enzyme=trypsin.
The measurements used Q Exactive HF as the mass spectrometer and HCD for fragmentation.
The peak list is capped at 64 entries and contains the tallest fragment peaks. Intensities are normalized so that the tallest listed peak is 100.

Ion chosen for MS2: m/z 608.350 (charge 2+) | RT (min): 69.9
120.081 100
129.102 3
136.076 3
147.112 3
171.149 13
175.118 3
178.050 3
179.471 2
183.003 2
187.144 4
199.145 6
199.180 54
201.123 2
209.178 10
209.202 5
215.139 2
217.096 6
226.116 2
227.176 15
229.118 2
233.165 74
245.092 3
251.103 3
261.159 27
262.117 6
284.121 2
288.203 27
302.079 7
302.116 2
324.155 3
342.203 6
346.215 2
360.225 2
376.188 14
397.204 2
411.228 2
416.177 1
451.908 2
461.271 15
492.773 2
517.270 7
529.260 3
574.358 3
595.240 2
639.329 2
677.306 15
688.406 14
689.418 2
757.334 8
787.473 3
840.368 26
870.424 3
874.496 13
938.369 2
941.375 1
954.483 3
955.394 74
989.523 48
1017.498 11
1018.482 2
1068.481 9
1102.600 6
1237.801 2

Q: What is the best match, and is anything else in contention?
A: {"LLDSVNITVNK": "99%"}

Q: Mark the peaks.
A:
129.102: y1-H2O
147.112: y1
199.180: a2
227.176: b2
261.159: y2
342.203: b3
360.225: y3
411.228: b4-H2O
416.177: internal-DSVN
461.271: y4
574.358: y5
688.406: y6
787.473: y7
874.496: y8
989.523: y9
1102.600: y10

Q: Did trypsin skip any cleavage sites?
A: Missed cleavages: none.

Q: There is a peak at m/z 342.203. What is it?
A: The signal at m/z 342.203 is annotated b3: the first 3 residues (LLD), charge 1+.

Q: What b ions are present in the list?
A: b2 and b3.

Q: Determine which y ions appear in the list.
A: y1, y2, y3, y4, y5, y6, y7, y8, y9 and y10.